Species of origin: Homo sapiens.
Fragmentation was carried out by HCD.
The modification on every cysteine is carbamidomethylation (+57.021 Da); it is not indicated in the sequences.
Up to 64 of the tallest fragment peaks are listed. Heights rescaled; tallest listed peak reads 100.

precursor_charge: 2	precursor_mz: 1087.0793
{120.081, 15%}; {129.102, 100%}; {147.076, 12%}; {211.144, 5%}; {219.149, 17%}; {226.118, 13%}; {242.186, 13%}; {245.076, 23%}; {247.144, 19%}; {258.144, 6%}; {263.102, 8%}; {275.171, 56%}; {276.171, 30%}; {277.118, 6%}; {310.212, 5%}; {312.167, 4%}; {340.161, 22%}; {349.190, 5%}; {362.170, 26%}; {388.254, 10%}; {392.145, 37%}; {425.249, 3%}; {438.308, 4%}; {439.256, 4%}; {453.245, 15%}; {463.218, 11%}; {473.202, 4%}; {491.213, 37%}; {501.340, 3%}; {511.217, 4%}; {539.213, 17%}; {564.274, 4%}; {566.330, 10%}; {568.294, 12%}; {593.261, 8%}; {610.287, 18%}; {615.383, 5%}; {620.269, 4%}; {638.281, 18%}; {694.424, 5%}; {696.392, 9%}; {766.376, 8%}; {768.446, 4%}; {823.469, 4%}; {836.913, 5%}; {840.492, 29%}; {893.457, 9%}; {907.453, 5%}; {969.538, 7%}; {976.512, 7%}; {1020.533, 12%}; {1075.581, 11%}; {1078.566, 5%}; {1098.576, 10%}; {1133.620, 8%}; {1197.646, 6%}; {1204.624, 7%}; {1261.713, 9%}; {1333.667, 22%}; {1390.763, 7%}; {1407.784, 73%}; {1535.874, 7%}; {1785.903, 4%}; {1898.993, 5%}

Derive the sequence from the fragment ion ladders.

The precursor m/z of 1087.0793 at charge 2+ translates to a neutral mass of 2172.144 Da.

y series from the C-terminal end, starting value H2O + H+ (19.018):
y1 147.076: +128.058 = Q
y2 275.171: +128.095 = K
y3 388.254: +113.083 = L/I
y4 501.340: +113.086 = L/I
y5 615.383: +114.043 = N
y7 840.492: +225.109 = a mass that would fit P + Q
y8 969.538: +129.046 = E
y9 1098.576: +129.038 = E
y10 1197.646: +99.070 = V
y12 1407.784: +210.138 = a mass that would fit L/I + P
y13 1535.874: +128.090 = K
Step from the final y ion to the whole peptide (MH+): 637.28 = a stretch that the mass alone does not identify

Take a proton (1.007) as the start and read the b series from the N-terminus:
b2 247.144: +246.137 = a mass that would fit F + V
b3 362.170: +115.026 = D
b4 491.213: +129.043 = E
b5 638.281: +147.068 = F
b6 766.376: +128.095 = K
b8 976.512: +210.136 = a mass that would fit L/I + P
b9 1075.581: +99.069 = V
b10 1204.624: +129.043 = E
b11 1333.667: +129.043 = E
b(n) 1785.903: +452.236 = a stretch that the mass alone does not identify
b(n) 1898.993: +113.090 = L/I
Gap between the last b ion and the whole peptide (MH+, less water): 256.15 = a mass that would fit K + Q

Sequence with mass gaps: <gap 246.137>DEFK<gap 210.136>VEE<gap 225.109>NLLKQ. Read L as L or I.

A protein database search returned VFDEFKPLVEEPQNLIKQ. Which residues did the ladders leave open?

The gap of 246.137 is VF, calculated 246.137.
The gap of 210.136 is PL, calculated 210.137.
The gap of 225.109 is PQ, calculated 225.111.
Its calculated mass is 2172.147 Da, and the precursor gives 2172.144.

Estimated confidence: very high
Interpreted peaks:
  120.08 imm(F)
  147.08 y1
  211.14 int PL
  219.15 a2
  226.12 int PQ
  242.19 int IK
  245.08 int DE
  247.14 b2
  258.14 y2-NH3
  263.10 int FD
  275.17 y2
  276.17 int FK
  277.12 int EF
  310.21 int PLV
  340.16 int PQN
  362.17 b3
  388.25 y3
  392.15 int FDE
  438.31 int KPLV
  439.26 int PLVE
  453.25 int PQNL
  463.22 a4
  473.20 b4-H2O
  491.21 b4
  501.34 y4
  539.21 int FDEF
  566.33 int PQNLI
  568.29 int PLVEE
  610.29 a5
  615.38 y5
  620.27 b5-H2O
  638.28 b5
  694.42 int PQNLIK
  766.38 b6
  768.45 y13++
  823.47 y7-NH3
  836.91 b14++
  840.49 y7
  893.46 b15++
  969.54 y8
  976.51 b8
  1075.58 b9
  1078.57 precursor-NH3++
  1098.58 y9
  1197.65 y10
  1204.62 b10
  1333.67 b11
  1390.76 y12-NH3
  1407.78 y12
  1535.87 y13
  1785.90 b15
  1898.99 b16